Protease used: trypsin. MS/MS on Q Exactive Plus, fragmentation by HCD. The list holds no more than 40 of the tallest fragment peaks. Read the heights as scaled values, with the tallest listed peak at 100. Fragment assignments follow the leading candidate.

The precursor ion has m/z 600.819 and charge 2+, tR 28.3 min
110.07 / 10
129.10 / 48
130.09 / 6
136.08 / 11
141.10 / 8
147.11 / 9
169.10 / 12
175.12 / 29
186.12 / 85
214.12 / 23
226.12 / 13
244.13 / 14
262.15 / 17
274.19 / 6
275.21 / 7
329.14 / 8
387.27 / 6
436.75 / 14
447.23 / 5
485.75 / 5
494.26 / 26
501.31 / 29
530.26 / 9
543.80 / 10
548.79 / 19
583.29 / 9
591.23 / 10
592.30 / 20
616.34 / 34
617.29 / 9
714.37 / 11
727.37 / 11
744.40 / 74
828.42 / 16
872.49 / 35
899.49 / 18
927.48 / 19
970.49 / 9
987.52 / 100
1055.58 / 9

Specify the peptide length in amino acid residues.
It has 10 residues.

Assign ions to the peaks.
y1 at 175.12 | a2 at 186.12 | b2 at 214.12 | DK internal at 244.13 | y2 at 274.19 | b3 at 329.14 | y3 at 387.27 | y7++ at 436.75 | y8-NH3++ at 485.75 | y8++ at 494.26 | y4 at 501.31 | y9++ at 543.80 | prec-NH3++ at 592.30 | y5 at 616.34 | y6-NH3 at 727.37 | y6 at 744.40 | y7 at 872.49 | y8-NH3 at 970.49 | y8 at 987.52

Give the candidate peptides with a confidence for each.
1) NVDKQDNLVR, secure